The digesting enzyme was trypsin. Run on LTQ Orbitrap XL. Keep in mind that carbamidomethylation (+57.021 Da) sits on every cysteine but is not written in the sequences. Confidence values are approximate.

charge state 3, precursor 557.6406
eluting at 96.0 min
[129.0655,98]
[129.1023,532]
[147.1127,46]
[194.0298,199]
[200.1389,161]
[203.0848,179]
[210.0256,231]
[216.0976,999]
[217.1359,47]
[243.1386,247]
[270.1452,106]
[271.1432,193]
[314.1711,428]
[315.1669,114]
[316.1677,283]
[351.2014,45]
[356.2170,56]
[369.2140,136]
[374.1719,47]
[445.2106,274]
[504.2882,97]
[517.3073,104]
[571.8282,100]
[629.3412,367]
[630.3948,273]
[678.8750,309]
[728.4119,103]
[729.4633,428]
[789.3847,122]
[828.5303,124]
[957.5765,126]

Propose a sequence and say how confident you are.
TNVVDGQEVVIVRDK
ID confidence: secure, 99%

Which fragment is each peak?
y1 = 147.1127 | y4 = 517.3073 | y5 = 630.3948 | y6 = 729.4633 | y7 = 828.5303 | y8 = 957.5765 | y10(2+) = 571.8282 | y11(2+) = 629.3412 | y12(2+) = 678.8750 | y13(2+) = 728.4119 | b2 = 216.0976 | b3 = 315.1669 | y1-H2O = 129.1023 | int. VVD = 314.1711

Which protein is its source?
Chemotaxis protein CheA (cheA, Q88EW4), residues 641 to 655.